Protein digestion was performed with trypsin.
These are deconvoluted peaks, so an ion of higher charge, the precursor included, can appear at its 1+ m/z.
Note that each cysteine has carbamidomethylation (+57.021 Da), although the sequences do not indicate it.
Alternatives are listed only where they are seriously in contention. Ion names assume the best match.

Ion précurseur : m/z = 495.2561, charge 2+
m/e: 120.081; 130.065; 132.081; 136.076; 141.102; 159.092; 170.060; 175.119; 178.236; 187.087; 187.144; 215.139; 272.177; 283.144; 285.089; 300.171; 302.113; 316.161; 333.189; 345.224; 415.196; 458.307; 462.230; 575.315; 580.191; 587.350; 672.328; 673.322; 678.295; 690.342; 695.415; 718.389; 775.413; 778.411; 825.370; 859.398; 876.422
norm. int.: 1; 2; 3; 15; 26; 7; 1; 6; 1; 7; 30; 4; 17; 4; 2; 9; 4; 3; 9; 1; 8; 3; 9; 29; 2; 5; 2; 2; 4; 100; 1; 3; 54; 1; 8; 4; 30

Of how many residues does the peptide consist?
Peptide length = 8 residues.

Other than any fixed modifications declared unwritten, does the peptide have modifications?
No, none to report.

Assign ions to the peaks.
y(1) at 175.119; y(3) at 333.189; y(4) at 462.230; y(5) at 575.315; y(6) at 690.342; y(7) at 876.422; b(2) at 300.171; b(3) at 415.196; y(3)-NH3 at 316.161; y(6)-H2O at 672.328; y(6)-NH3 at 673.322; y(7)-NH3 at 859.398; a(2) at 272.177; int WD at 302.113; Imm-W at 159.092

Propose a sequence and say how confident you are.
LWDLETGR - almost certain

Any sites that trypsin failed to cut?
Count: 0.

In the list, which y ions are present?
y1, y3, y4, y5, y6 and y7.